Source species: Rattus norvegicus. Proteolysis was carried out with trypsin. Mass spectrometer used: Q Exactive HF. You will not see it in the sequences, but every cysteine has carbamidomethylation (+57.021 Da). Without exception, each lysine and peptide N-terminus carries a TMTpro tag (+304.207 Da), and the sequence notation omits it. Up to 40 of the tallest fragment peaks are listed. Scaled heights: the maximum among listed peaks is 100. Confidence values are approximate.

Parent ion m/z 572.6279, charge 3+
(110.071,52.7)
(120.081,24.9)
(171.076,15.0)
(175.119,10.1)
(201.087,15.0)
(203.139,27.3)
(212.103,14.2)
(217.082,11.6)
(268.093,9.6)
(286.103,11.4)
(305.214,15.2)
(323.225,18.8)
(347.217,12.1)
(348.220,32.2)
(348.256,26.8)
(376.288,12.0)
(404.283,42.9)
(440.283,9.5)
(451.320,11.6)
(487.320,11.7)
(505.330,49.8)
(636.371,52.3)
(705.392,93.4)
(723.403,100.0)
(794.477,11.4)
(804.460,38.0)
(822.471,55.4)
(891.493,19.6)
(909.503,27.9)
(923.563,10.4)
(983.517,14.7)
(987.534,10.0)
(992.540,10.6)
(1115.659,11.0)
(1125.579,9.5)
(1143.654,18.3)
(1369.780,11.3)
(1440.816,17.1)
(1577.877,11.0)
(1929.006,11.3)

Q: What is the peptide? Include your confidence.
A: VTMSVSTDTSAEAL 99%

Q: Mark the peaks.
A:
  201.087 int. AE
  203.139 y2
  217.082 int. TD
  305.214 cleaved tag
  376.288 a1
  404.283 b1
  487.320 b2-H2O
  505.330 b2
  636.371 b3
  705.392 b4-H2O
  723.403 b4
  794.477 a5
  804.460 b5-H2O
  822.471 b5
  891.493 b6-H2O
  909.503 b6
  992.540 b7-H2O
  1125.579 b8

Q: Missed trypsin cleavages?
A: No missed cleavages.

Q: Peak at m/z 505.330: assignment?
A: The m/z 505.330 peak is b2, meaning the first 2 residues (VT), charge 1+.